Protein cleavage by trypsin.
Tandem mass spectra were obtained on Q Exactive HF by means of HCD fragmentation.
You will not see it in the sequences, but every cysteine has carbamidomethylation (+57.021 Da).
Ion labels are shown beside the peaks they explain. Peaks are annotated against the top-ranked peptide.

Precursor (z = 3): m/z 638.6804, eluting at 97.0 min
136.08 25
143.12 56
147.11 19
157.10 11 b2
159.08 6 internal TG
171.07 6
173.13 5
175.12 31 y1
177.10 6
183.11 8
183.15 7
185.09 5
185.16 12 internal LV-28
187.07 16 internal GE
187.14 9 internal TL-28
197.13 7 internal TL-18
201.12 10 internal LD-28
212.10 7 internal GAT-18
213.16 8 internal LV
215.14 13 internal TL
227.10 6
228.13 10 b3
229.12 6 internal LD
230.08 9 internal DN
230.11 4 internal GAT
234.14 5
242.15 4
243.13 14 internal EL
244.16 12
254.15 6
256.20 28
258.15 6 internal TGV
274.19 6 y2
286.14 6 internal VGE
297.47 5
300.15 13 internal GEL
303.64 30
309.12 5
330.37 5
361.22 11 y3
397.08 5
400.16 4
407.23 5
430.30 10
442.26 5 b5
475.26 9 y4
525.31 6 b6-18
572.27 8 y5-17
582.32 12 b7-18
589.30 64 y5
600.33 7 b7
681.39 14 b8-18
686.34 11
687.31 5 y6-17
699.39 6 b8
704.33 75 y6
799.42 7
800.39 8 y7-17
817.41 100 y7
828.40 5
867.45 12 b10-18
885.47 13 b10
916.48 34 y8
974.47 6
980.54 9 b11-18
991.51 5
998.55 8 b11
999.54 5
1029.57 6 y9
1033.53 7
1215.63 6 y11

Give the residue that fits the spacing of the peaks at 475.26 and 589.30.
The interval measures 114.04 and matches asparagine (N), residue mass 114.04.

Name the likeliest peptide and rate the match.
VGATLTGVGELVLDNNSVR, secure

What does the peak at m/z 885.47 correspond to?
Identity of m/z 885.47: b10 - the first 10 residues (VGATLTGVGE), charge 1+.

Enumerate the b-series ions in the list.
b2, b3, b5, b7, b8, b10 and b11.